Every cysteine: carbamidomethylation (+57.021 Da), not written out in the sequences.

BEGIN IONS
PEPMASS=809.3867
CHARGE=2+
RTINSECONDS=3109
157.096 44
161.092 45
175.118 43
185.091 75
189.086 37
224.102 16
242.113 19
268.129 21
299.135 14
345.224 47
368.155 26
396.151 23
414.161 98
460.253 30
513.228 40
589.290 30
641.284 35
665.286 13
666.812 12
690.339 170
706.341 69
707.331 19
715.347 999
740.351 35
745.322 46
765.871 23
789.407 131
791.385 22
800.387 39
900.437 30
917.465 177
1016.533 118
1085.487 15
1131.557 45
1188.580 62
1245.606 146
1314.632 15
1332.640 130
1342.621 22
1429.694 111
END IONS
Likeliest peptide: STPSGGDVQVTEDAVR, probability 99%
Elemental formula: C65H108N20O28; Calculated mass: 1616.7642 Da; Error: -3.3 ppm; Share of listed intensity explained: 91%; Bond coverage: 14 of 15; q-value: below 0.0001; From protein: Transcription initiation factor IIF subunit alpha (Gtf2f1, A0A8C2LLC1); Position in protein: 437-452; Species: Cricetulus griseus
What each peak is: 157.096: int(PS-CO), 161.092: a2+, 175.118: y1+, 185.091: int(PS), 189.086: b2+, 224.102: int(PSG-H2O), 242.113: int(PSG), 268.129: b3-H2O+, 299.135: int(PSGG), 345.224: y3+, 414.161: int(PSGGD), 460.253: y4+, 513.228: int(PSGGDV), 589.290: y5+, 690.339: y6+, 706.341: y14-H2O++, 715.347: y14++, 765.871: y15++, 789.407: y7+, 800.387: prec-H2O++, 900.437: y8-NH3+, 917.465: y8+, 1016.533: y9+, 1131.557: y10+, 1188.580: y11+, 1245.606: y12+, 1314.632: y13-H2O+, 1332.640: y13+, 1429.694: y14+

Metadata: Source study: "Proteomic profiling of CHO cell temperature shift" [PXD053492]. Sample from Cricetulus griseus. The digestion used trypsin. Instrument: Orbitrap Eclipse (fragmentation by HCD).